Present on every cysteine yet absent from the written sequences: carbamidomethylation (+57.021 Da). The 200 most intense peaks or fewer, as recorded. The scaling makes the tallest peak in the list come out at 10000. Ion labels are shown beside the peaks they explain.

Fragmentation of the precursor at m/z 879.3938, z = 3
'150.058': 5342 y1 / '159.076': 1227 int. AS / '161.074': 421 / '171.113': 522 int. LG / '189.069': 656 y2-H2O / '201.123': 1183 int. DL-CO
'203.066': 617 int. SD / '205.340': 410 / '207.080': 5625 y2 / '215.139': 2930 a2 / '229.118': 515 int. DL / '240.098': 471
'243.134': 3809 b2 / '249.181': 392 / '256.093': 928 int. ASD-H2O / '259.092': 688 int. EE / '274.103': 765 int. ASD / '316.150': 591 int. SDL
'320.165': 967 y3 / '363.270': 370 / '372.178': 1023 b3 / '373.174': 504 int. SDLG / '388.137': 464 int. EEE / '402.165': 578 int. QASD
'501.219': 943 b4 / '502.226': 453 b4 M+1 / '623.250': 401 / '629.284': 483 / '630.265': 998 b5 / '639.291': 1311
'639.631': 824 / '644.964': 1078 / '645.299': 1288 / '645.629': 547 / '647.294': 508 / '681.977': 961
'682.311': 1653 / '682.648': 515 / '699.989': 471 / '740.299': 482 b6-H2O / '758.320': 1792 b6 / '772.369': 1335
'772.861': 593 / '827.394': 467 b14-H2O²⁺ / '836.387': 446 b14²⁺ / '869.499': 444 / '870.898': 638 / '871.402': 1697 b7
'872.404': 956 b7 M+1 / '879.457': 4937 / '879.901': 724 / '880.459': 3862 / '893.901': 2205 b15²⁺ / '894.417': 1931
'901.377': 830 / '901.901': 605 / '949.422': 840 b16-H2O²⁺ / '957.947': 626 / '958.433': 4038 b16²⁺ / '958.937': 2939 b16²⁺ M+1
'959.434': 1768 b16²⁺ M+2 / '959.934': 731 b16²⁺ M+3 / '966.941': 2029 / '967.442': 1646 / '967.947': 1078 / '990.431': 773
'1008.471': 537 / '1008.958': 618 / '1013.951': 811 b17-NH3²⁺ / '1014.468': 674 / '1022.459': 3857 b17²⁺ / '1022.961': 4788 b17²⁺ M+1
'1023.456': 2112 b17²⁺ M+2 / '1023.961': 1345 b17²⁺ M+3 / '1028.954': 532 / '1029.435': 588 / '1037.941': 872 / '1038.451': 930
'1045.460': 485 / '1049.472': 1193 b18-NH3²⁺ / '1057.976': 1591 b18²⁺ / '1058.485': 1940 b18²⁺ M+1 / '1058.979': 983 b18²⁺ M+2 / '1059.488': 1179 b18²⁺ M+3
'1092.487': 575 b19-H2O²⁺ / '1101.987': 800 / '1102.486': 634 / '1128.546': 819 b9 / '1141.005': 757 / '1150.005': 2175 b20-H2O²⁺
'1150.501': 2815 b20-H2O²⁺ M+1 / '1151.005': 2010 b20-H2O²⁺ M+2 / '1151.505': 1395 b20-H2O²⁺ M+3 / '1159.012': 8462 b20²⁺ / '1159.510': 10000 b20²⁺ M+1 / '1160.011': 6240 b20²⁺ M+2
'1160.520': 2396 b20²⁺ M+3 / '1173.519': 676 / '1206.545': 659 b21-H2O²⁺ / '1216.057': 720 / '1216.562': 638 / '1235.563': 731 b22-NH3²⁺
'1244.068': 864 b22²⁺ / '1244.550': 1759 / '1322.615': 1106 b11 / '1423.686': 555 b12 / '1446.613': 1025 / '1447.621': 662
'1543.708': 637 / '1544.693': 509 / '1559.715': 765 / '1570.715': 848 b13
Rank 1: LEEEEQIKEGHTFTDEQASDLGM
Match probability: 99%
Other contenders: none
Modified residues: none | Calculated mass: 2635.1596 Da | Precursor mass error: +0.0 ppm | Intensity explained: 69% | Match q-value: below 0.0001 | Protein match: Succinyl-CoA ligase beta subunit (sucC1, O67330) | Organism: Aquifex aeolicus | Neutral mass: 2635.160 Da | Order taken from the database: L1-E2, K8-E9, G10-H11, S19-D20

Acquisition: organism=Aquifex aeolicus. Conditions of this sample: strain: VF5; material: cells; medium: SME mineral medium with thiosulfate under H2/CO2; time: late exponential phase; extract: total protein extract (5% SDS), S-Trap digestion. The proteins had been digested by trypsin. The instrument in this experiment was Q Exactive; ions were fragmented by HCD.